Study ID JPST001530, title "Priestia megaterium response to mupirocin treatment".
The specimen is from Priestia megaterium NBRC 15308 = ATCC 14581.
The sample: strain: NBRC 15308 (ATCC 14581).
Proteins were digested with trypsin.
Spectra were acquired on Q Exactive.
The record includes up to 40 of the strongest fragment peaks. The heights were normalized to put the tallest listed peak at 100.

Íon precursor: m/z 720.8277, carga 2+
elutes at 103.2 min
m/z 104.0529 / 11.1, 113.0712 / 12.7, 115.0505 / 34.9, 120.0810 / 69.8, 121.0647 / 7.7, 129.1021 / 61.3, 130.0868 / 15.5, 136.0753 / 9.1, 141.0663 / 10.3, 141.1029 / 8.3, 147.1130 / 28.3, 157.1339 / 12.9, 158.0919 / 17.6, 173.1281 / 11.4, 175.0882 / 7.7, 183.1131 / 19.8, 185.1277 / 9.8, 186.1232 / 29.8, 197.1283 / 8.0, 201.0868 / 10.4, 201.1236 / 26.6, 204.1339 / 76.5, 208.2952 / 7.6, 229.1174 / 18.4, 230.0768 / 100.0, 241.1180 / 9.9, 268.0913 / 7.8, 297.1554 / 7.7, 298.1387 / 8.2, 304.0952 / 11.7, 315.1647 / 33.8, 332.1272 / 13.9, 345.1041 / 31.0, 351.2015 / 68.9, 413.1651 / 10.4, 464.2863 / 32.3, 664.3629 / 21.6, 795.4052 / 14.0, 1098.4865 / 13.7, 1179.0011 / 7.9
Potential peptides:
1. GGDLDGMMAELFGK 0.99
PTMs: none | Monoisotopic mass: 1439.6425 Da | Backbone bonds with an ion: 9 of 13 | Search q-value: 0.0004 | Source protein: Dehydrogenase E1 component domain-containing protein (BG04_4212, A0A0B6AWF9) | Position in protein: 83-96 | Species: Priestia megaterium
Annotated peaks:
230.0768,b3
204.1339,y2
120.0810,immonium F
351.2015,y3
129.1021,y1-H2O
115.0505,b2
464.2863,y4
186.1232,y2-H2O
147.1130,y1
201.1236,int(DL-CO)
664.3629,y6
229.1174,int(DL)
130.0868,y1-NH3
795.4052,y7
332.1272,int(MAE)
1098.4865,y10
304.0952,int(DGM)
104.0529,immonium M
201.0868,int(AE)